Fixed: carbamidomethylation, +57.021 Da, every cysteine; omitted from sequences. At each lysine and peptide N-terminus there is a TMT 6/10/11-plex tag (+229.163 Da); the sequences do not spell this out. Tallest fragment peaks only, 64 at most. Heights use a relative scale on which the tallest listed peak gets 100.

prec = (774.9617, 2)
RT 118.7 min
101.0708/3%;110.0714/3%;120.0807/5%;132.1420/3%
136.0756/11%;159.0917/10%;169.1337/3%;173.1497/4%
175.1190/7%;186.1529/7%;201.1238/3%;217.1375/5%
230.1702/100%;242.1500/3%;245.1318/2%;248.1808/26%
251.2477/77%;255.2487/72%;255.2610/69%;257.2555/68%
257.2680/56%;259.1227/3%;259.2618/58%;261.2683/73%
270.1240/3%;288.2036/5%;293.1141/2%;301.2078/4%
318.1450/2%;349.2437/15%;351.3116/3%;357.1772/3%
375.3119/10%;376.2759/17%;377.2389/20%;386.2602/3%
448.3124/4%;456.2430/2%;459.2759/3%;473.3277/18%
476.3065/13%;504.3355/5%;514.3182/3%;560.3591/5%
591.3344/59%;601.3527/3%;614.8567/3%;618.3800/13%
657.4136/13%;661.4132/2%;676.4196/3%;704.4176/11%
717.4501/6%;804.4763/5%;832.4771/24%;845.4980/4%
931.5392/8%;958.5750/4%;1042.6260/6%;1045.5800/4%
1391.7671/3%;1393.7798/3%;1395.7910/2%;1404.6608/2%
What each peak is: 101.0708 imm. Q | 120.0807 imm. F | 230.1702 cleaved tag | 349.2437 a1 | 357.1772 internal DIQ | 376.2759 y1 | 377.2389 b1 | 448.3124 a2 | 456.2430 internal VDIQ | 476.3065 b2 | 504.3355 y2 | 591.3344 b3 | 601.3527 y3-NH3 | 618.3800 y3 | 676.4196 a4 | 704.4176 b4 | 717.4501 y4 | 804.4763 a5 | 832.4771 b5 | 845.4980 y5 | 931.5392 b6 | 1045.5800 b7
Best candidate: FVDIQVNQK
Assignment confidence: firm, 99%
Not ruled out: nothing close
PTMs: only the fixed ones; Elemental formula: C65[13C]8H119N15[15N]2O19; Calculated mass: 1547.9077 Da; Explained intensity: 33%; Bonds covered: 8 of 8; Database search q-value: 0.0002; Measured neutral mass: 1547.909 Da

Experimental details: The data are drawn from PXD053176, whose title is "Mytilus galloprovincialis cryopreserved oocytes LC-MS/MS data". The sample was sourced from Mytilus galloprovincialis. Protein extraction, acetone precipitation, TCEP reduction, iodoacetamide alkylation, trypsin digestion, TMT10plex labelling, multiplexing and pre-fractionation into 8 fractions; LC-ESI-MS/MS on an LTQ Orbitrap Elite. Proteolysis was carried out with trypsin. These spectra were measured on LTQ Orbitrap Elite.